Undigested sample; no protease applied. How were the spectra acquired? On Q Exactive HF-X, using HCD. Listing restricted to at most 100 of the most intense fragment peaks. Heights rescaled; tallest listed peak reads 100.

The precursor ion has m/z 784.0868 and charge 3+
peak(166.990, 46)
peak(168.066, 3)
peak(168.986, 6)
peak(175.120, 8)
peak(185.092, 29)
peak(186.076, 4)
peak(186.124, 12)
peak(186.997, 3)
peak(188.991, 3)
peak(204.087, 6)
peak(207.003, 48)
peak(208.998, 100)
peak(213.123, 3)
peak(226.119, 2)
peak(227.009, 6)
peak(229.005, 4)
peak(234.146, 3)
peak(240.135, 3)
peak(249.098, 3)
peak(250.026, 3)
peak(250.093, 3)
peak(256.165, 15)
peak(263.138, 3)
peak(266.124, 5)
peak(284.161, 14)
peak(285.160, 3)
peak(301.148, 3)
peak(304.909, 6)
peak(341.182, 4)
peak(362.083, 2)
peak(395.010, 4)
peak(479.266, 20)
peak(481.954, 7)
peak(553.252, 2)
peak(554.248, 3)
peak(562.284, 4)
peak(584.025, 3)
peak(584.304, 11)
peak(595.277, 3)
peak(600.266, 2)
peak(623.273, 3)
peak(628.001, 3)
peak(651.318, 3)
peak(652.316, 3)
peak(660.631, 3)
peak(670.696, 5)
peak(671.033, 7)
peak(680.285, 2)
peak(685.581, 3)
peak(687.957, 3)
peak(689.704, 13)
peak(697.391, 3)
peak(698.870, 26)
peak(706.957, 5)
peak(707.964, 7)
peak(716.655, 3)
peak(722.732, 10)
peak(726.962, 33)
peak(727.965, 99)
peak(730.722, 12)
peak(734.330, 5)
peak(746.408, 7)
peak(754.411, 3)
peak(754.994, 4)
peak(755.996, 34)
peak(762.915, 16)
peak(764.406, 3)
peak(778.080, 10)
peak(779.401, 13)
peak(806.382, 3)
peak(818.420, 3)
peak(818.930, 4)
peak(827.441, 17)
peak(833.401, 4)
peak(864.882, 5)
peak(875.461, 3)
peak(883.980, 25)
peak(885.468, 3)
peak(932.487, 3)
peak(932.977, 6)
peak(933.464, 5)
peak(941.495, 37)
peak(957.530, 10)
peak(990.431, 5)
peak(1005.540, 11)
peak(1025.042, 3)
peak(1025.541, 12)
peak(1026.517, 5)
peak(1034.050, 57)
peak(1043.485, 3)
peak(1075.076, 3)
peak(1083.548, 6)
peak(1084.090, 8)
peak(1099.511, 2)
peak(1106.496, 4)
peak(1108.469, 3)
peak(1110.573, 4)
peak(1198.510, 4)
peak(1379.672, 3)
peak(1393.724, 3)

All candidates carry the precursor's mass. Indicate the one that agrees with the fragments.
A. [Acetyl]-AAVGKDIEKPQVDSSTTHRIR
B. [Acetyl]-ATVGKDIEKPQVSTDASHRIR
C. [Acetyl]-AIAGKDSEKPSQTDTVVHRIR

A: [Acetyl]-AAVGKDIEKPQVDSSTTHRIR. Matched b and y ions stand at 16 for A, 1 for B and 1 for C.

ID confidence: 99%
Identified fragments: 175.120 is y1, 957.530 is y8, 479.266 is y8++, 698.870 is y12++, 762.915 is y13++, 827.441 is y14++, 883.980 is y15++, 941.495 is y16++, 1005.540 is y17++, 1034.050 is y18++, 689.704 is y18+++, 746.408 is y20+++, 185.092 is b2, 284.161 is b3, 341.182 is b4, 584.304 is b6, 697.391 is b7, 1393.724 is b13, 754.411 is y13-NH3++, 818.930 is y14-NH3++, 875.461 is y15-NH3++, 932.487 is y16-H2O++, 932.977 is y16-NH3++, 1025.042 is y18-H2O++, 1025.541 is y18-NH3++, 1075.076 is y19-NH3++, 256.165 is a3, 778.080 is prec-H2O+++